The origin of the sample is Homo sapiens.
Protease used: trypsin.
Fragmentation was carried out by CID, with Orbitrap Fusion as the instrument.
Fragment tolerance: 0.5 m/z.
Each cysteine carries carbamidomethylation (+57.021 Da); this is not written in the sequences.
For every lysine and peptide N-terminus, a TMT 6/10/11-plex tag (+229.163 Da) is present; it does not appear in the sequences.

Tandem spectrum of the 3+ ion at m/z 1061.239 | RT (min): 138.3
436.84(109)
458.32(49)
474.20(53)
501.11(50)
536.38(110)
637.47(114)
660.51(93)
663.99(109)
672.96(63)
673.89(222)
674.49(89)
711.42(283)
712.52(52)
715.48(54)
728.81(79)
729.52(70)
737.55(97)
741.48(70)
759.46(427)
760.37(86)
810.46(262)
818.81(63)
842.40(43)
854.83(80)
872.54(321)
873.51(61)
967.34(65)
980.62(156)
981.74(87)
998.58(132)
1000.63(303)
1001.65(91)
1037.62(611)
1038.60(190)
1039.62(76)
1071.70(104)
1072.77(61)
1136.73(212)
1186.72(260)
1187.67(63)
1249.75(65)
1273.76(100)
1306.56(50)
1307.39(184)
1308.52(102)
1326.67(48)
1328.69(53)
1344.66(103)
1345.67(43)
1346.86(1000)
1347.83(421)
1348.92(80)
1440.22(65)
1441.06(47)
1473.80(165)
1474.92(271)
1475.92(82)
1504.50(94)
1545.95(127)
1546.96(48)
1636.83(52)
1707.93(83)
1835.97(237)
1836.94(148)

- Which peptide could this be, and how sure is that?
  EVTTVLQADSAEYAQPLVGGIVGTLHQR
Match confidence: near certain

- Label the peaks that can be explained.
  1346.86	y13+
1037.62	y10+
759.46	b5+
1347.83	y13+ isotope
872.54	b6+
1000.63	b7+
711.42	y6+
1474.92	y14+
810.46	y7+
1186.72	b9+
1835.97	b15+
673.89	y13++
1136.73	y11+
1038.60	y10+ isotope
1473.80	b12+
980.62	y9+
1836.94	b15+ isotope
998.58	y19++
1545.95	y15+
536.38	y4-NH3+ or b8++
436.84	b6++
1071.70	b8+
1344.66	b11+
1273.76	b10+
737.55	b12++
1504.50	b27++
660.51	b4+
1001.65	b7+ isotope
981.74	y9+ isotope
760.37	b5+ isotope
1707.93	b14+
1475.92	y14+ isotope
741.48	b5-H2O+
1249.75	y12+
967.34	b16++
1440.22	b26++
672.96	b11++
1187.67	b9+ isotope
873.51	b6+ isotope
1072.77	b8+ isotope
712.52	y6+ isotope
1636.83	b13+
458.32	b2+
1326.67	b11-H2O+
1546.96	y15+ isotope
1345.67	b11+ isotope

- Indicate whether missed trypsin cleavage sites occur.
  Missed sites: 0.

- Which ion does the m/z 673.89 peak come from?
  Ion: y13++. m/z: 673.89. Corresponds to the last 13 residues (PLVGGIVGTLHQR), charge 2+.

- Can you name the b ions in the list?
  b2, b4, b5, b6, b7, b8, b9, b10, b11, b12, b13, b14, b15, b16, b26 and b27.